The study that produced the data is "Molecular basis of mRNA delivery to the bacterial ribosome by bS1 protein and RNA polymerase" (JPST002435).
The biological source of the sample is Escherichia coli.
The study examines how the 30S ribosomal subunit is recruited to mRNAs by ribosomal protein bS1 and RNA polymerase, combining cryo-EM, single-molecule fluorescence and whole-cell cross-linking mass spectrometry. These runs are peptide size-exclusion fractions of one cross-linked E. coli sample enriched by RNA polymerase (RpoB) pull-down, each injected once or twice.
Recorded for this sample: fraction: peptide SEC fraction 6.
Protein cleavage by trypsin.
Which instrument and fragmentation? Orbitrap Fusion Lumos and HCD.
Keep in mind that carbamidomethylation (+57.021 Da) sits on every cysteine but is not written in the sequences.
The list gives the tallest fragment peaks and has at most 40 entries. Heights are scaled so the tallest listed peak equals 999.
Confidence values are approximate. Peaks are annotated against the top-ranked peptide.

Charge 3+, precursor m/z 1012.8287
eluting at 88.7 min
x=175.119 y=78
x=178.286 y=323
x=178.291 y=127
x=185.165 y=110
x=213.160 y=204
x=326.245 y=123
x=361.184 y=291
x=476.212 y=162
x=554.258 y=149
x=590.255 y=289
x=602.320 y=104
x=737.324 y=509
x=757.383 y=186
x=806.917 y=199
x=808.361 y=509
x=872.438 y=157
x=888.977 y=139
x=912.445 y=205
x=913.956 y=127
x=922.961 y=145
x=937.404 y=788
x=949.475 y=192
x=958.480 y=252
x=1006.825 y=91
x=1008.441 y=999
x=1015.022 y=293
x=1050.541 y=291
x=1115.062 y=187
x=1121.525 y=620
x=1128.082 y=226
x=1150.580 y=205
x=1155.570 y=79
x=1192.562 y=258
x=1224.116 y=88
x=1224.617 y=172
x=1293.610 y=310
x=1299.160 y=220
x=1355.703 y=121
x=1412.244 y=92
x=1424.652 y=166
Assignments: [(175.119, "y1"), (361.184, "y3"), (476.212, "y4"), (554.258, "int(PGAQAE)"), (590.255, "y5"), (602.320, "int(PLYLD)"), (737.324, "y6"), (757.383, "b14 2+"), (806.917, "b15 2+"), (808.361, "y7"), (872.438, "b16 2+"), (912.445, "b9"), (913.956, "b17-H2O 2+"), (922.961, "b17 2+"), (937.404, "y8"), (949.475, "b18-H2O 2+"), (958.480, "b18 2+"), (1006.825, "parent-H2O 3+"), (1008.441, "y9"), (1015.022, "b19 2+"), (1050.541, "b20 2+"), (1115.062, "b21 2+"), (1121.525, "y10"), (1150.580, "b22 2+"), (1192.562, "y11"), (1224.116, "b23 2+"), (1224.617, "b23 2+ M+1"), (1293.610, "y12"), (1424.652, "y13")]
Sequences that fit:
#1 TKEPGAQAEPLYLDVMTALAEAFNN(deam)GER (confident, 98%)
Chemical formula: C132H206N34O46S; Calculated mass: 3035.4546 Da; Precursor mass error: +3.2 ppm; Matched intensity: 82%; Cleavages seen: 14 of 27; Taxon: Escherichia coli; Neutral mass: 3035.464 Da; Residues the ladder does not order: T1-E9, P10-D14, G26-E27